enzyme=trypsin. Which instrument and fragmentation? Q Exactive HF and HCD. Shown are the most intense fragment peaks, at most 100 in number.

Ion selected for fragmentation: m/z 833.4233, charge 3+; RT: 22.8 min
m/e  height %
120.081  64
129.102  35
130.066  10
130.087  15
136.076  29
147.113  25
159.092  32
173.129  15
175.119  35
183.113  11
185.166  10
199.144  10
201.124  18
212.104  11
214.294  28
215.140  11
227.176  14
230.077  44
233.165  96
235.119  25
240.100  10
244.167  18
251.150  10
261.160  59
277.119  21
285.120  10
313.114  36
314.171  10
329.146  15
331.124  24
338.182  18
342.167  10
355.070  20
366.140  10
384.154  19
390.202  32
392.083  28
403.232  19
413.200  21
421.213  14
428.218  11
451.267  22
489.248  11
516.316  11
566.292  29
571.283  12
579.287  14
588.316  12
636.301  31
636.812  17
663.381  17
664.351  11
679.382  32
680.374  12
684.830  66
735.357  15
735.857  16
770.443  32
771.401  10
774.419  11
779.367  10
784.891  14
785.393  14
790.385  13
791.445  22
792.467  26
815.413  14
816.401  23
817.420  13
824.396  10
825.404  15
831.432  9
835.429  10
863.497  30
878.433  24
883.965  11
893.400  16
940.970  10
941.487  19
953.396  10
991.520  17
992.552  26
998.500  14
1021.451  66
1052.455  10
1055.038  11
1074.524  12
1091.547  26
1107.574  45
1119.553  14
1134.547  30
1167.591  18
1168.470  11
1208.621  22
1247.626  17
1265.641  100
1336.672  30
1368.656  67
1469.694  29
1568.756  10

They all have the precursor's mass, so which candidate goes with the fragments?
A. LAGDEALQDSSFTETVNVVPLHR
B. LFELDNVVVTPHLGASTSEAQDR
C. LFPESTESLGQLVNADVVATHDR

The answer is B, LFELDNVVVTPHLGASTSEAQDR. Ion matches (b and y): 1 for A, 20 for B and 3 for C.

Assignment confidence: confident
What each peak is: 233.165: a2, 1368.656: y13, 684.830: y13^2+, 1021.451: y10, 120.081: immonium F, 261.160: b2, 175.119: y1, 390.202: b3, 636.301: y12^2+, 1134.547: y11, 1469.694: y14, 893.400: y8, 735.857: y14^2+ 13C, 825.404: y16-18^2+, 329.146: int(DNV), 735.357: y14^2+, 785.393: y15^2+ 13C, 1119.553: y21^2+, 998.500: y19^2+, 784.891: y15^2+, 489.248: y4, 1055.038: y20^2+, 883.965: y17^2+, 428.218: int(DNVV), 1568.756: y15, 940.970: y18^2+, 831.432: b7